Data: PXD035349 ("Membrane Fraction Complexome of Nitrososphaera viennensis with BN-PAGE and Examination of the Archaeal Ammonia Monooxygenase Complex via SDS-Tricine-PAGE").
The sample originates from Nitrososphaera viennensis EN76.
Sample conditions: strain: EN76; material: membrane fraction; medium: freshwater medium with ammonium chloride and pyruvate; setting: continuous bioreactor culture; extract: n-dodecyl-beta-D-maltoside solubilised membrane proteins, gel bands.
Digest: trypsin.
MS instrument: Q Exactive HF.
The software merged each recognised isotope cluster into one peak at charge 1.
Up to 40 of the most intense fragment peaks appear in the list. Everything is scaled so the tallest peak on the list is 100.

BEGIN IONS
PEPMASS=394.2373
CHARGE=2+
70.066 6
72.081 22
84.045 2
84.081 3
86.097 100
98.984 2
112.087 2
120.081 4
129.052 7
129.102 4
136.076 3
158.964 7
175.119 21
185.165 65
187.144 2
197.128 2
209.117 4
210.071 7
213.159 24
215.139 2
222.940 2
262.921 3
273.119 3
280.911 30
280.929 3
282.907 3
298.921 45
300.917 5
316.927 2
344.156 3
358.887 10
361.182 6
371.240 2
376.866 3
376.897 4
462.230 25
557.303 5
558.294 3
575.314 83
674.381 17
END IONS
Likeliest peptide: IVLTADR
Certainty: 99%
Mods: none
Molecular formula: C34H62N10O11
Calculated mass: 786.4600 Da
Precursor mass error: +0.1 ppm
Explained intensity: 70%
Bond coverage: 5 of 6
Stretches of unproven order: A5-D6
Assignments: 86.097 = L/I immonium | 575.314 = y5 | 185.165 = a2 | 462.230 = y4 | 213.159 = b2 | 72.081 = V immonium | 175.119 = y1 | 674.381 = y6 | 361.182 = y3 | 557.303 = y5-H2O | 273.119 = y2-NH3 | 344.156 = y3-NH3 | 215.139 = internal LT | 187.144 = internal LT-CO | 112.087 = R-NH3 immonium | 197.128 = internal LT-H2O